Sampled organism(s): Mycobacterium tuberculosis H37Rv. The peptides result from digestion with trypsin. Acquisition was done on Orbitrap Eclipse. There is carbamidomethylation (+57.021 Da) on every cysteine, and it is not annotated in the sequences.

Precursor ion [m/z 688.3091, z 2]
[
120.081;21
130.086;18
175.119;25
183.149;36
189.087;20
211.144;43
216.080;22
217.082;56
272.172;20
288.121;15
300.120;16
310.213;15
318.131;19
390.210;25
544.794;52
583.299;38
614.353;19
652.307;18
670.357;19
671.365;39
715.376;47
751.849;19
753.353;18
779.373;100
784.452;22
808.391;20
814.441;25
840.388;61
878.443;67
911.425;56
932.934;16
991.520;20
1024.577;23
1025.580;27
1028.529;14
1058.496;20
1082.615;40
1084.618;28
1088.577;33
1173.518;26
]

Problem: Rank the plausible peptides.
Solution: TTDFASTFDGSAR
Posterior probability: 0.99

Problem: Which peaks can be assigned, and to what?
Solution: 175.119 y1+, 390.210 y4+, 652.307 y6+, 753.353 y7+, 840.388 y8+, 911.425 y9+, 1058.496 y10+, 1173.518 y11+, 318.131 b3+, 300.120 b3-H2O+, 120.081 imm(F)

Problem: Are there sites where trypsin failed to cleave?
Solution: Zero missed sites.

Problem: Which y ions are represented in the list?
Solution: y1, y4, y6, y7, y8, y9, y10 and y11.

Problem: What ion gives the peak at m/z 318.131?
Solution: The ion b3+ gives the peak at m/z 318.131; it corresponds to the first 3 residues (TTD), charge 1+.